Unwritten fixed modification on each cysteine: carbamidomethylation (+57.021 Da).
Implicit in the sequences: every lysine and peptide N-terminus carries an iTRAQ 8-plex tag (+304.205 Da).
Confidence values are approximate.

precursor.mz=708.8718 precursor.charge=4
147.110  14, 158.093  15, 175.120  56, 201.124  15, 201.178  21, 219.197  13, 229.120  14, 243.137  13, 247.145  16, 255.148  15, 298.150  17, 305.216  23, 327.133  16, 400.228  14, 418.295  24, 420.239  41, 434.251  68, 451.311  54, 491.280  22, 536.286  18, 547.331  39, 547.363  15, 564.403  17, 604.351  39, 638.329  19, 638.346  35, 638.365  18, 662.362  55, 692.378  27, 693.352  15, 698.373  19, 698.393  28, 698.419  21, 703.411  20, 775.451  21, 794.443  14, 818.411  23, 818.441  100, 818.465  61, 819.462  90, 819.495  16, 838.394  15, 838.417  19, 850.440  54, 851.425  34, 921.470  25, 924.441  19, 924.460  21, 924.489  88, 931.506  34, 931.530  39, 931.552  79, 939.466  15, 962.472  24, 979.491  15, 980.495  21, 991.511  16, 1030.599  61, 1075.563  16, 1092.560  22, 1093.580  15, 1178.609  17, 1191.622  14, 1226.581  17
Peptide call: DAFAETLGSLLALGMNPEAQVQPR
Confidence in the match: fairly confident
Not ruled out: none in contention
Calculated monoisotopic mass: 2831.4794 Da
Backbone bonds with an ion: 10 of 23
Organism: Arachis hypogaea
Peak assignments:
147.110  14 "none", 158.093  15 "y(1)-NH3+", 175.120  56 "y(1)+", 201.124  15 "none", 201.178  21 "none", 219.197  13 "none", 229.120  14 "none", 243.137  13 "none", 247.145  16 "none", 255.148  15 "y(2)-NH3+", 298.150  17 "none", 305.216  23 "none", 327.133  16 "none", 400.228  14 "y(3)+", 418.295  24 "none", 420.239  41 "b(1)+", 434.251  68 "none", 451.311  54 "none", 491.280  22 "b(2)+", 536.286  18 "none", 547.331  39 "none", 547.363  15 "none", 564.403  17 "none", 604.351  39 "none", 638.329  19 "none", 638.346  35 "b(3)+", 638.365  18 "none", 662.362  55 "none", 692.378  27 "none", 693.352  15 "none", 698.373  19 "none", 698.393  28 "y(6)+", 698.419  21 "none", 703.411  20 "none", 775.451  21 "none", 794.443  14 "none", 818.411  23 "none", 818.441  100 "none", 818.465  61 "none", 819.462  90 "none", 819.495  16 "none", 838.394  15 "none", 838.417  19 "b(5)+", 850.440  54 "none", 851.425  34 "none", 921.470  25 "b(6)-H2O+", 924.441  19 "none", 924.460  21 "none", 924.489  88 "y(8)+", 931.506  34 "none", 931.530  39 "none", 931.552  79 "none", 939.466  15 "b(6)+", 962.472  24 "none", 979.491  15 "none", 980.495  21 "none", 991.511  16 "none", 1030.599  61 "none", 1075.563  16 "none", 1092.560  22 "none", 1093.580  15 "none", 1178.609  17 "b(9)-H2O+", 1191.622  14 "none", 1226.581  17 "y(11)+"

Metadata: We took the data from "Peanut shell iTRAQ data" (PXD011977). The sample was sourced from Arachis hypogaea. Sample details: run type: fraction series; material: shell; extract: high-pH reversed-phase peptide fraction; itraq channels: mixed treatment conditions. Peptides were generated by digestion with trypsin. Instrument of acquisition: TripleTOF 5600.